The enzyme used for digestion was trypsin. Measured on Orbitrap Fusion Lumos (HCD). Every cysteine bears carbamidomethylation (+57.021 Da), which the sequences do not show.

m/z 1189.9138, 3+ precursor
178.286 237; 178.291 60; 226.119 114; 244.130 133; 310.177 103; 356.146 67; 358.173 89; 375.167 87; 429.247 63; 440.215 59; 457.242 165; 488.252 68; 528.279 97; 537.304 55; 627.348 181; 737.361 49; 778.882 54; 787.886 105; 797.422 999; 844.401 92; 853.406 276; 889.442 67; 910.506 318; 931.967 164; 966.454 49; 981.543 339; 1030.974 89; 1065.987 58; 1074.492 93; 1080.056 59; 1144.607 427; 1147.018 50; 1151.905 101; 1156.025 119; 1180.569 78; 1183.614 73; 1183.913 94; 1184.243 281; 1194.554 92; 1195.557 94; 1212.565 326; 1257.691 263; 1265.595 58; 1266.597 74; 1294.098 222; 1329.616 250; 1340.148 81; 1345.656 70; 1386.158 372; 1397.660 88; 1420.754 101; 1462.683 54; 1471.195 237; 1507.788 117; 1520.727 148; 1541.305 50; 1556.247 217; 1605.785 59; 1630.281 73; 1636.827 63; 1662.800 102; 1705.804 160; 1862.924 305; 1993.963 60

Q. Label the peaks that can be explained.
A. b2-H2O 226.119, b2 244.130, y2 310.177, int PEE 356.146, b3 358.173, int PYN 375.167, a4 429.247, b4-NH3 440.215, b4 457.242, int LPYN 488.252, b5 528.279, y4 537.304, b6 627.348, b13(2+) 737.361, b14-H2O(2+) 778.882, b14(2+) 787.886, y6 797.422, b15-H2O(2+) 844.401, b15(2+) 853.406, b8 889.442, y7 910.506, y15(2+) 931.967, b17(2+) 966.454, y8 981.543, b18(2+) 1030.974, b19-NH3(2+) 1065.987, b19(2+) 1074.492, y9 1144.607, b20-H2O(2+) 1147.018, b20(2+) 1156.025, y19(2+) 1180.569, precursor-H2O(3+) 1183.913, precursor-NH3(3+) 1184.243, b21(2+) 1212.565, y10 1257.691, b22(2+) 1294.098, b23(2+) 1329.616, y22(2+) 1340.148, b12 1345.656, b24(2+) 1386.158, y23(2+) 1397.660, y11 1420.754, y24-NH3(2+) 1462.683, y24(2+) 1471.195, y12 1507.788, y25(2+) 1520.727, y26(2+) 1556.247, y27(2+) 1605.785, y13 1636.827, y28(2+) 1662.800, b15 1705.804, y15 1862.924, y16 1993.963

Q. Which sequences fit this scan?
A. DKNVAVFDTAFHQTMPEESYLYALPYNLYK [99%]